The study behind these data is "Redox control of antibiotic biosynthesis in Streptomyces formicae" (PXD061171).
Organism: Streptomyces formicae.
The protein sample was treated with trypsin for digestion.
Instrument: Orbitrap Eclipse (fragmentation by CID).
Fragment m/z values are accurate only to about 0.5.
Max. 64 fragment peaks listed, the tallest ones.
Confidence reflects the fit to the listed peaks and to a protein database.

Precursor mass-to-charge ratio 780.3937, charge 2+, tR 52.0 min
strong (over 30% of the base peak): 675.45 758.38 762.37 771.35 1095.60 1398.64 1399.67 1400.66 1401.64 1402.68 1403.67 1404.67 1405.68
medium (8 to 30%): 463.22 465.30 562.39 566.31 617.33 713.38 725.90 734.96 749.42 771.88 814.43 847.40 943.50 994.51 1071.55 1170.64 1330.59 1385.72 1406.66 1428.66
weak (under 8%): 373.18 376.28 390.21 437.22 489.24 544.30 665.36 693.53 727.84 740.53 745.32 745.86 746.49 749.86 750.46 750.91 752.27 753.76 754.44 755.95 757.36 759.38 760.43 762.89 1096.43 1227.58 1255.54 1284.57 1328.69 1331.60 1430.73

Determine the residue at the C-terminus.
Arginine, R.

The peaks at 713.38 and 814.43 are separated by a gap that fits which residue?
The match is threonine (T): gap 101.05, residue mass 101.05.

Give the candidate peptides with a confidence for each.
[TMTpro]-C[Carbamidomethyl]TFTEQVGGTR [very high]

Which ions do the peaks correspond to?
373.18 = y4-NH3; 390.21 = y4; 437.22 = a1; 465.30 = b1; 566.31 = b2; 617.33 = y6; 713.38 = b3; 771.35 = parent-H2O^2; 814.43 = b4; 847.40 = y8; 943.50 = b5; 994.51 = y9; 1071.55 = b6; 1095.60 = y10; 1096.43 = y10 isotope; 1170.64 = b7; 1227.58 = b8; 1284.57 = b9; 1385.72 = b10